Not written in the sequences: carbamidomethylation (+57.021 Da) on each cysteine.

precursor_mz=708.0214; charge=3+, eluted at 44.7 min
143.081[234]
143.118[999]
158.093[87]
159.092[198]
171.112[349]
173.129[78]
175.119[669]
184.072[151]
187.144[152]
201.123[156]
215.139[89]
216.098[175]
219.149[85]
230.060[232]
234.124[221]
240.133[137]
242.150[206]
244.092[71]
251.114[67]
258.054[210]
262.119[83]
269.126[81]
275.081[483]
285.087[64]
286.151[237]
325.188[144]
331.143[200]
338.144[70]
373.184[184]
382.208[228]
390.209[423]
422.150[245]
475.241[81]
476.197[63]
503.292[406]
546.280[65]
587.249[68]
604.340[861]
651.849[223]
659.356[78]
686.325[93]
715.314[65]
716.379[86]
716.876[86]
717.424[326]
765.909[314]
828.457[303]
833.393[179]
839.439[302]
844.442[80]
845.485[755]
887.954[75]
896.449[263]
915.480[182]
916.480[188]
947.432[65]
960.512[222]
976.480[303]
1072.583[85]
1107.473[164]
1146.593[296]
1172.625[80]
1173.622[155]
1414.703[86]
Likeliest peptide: GLCNFVERWDQLTLSQR
Certainty: 99%
Formula: C92H144N28O28S
Calculated monoisotopic mass: 2121.0426 Da
Matched intensity: 71%
Bond coverage: 14 of 16
Source protein: Metalloproteinase inhibitor 3 (TIMP3, P35625)
Protein positions: 116-132
Organism: Homo sapiens
Measured neutral mass: 2121.042 Da
Residues whose order the peaks leave open: G1-L2, S15-Q16
Peak annotations: 175.119 -> y1; 390.209 -> y3; 503.292 -> y4; 604.340 -> y5; 717.424 -> y6; 845.485 -> y7; 960.512 -> y8; 1146.593 -> y9; 651.849 -> y10^2+; 716.379 -> y11^2+; 765.909 -> y12^2+; 839.439 -> y13^2+; 171.112 -> b2; 331.143 -> b3; 158.093 -> y1-NH3; 286.151 -> y2-NH3; 373.184 -> y3-NH3; 828.457 -> y7-NH3; 1414.703 -> y11-NH3; 887.954 -> y14-NH3^2+; 143.118 -> a2; 173.129 -> internal-LS-CO; 187.144 -> internal-LT-CO; 201.123 -> internal-LS; 215.139 -> internal-LT; 216.098 -> internal-SQ; 234.124 -> internal-NF-CO; 242.150 -> internal-QL; 244.092 -> internal-DQ; 262.119 -> internal-NF; 275.081 -> internal-CN; 422.150 -> internal-CNF; 159.092 -> W immonium; 716.876 -> y11^2+ 13C

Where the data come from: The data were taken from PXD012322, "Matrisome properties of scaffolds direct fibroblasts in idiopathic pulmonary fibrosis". The sample analysed here came from Homo sapiens. The sample: clinical group: healthy. The proteins were cleaved with trypsin. How were the spectra acquired? On Q Exactive, using HCD.